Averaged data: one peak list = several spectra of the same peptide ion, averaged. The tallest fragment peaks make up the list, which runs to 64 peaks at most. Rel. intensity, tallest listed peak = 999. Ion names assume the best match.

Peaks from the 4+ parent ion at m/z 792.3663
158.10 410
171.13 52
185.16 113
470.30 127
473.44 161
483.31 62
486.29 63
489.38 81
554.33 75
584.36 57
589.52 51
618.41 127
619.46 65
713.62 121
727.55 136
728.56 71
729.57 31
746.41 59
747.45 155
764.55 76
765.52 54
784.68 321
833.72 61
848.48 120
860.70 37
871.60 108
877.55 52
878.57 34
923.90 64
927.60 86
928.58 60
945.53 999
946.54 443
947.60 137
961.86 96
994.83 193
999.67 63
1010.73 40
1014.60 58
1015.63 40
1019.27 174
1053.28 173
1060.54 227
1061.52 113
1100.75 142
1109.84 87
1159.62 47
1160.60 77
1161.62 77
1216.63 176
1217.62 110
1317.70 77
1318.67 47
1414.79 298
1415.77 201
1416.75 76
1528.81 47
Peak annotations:
y(3) +QWR	489.38
y(4) +E	618.41
y(5) +E	747.45
y(6) +T	848.48
y(7) +P	945.53
y(7)^2	473.44
y(8) +D	1060.54
y(9) +V	1159.62
y(10) +G	1216.63
y(11) +T	1317.70
y(12) +P	1414.79
y(13) +N	1528.81
y(14)^2 +H	833.72
y(18)^2	1053.28
y(19)^2 +L	1109.84
y(24)^3	923.90
y(26)^3 +PD	994.83
y(7)-H2O	927.60
y(19)-H2O^2	1100.75
a(2)	158.10
y(4) M+1	619.46
y(7) M+1	946.54
y(8) M+1	1061.52
y(10) M+1	1217.62
y(11) M+1	1318.67
y(12) M+1	1415.77
Proposed sequence: NAPDGSFFLLHAC[Carbamidomethyl]AHNPTGVDPTEEQWR
Reliability: 0.99
Mods: carbamidomethylation on C13; Elemental formula: C139H200N40O44S; Matched intensity: 64%; Order not fixed by the main ion series: N1-A2, P3-D4, G5-L9, H11-A14, Q26-R28

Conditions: The sample comes from Zea mays. Peptide fragmentation: HCD. Expect fragment mass errors of up to 0.5 m/z.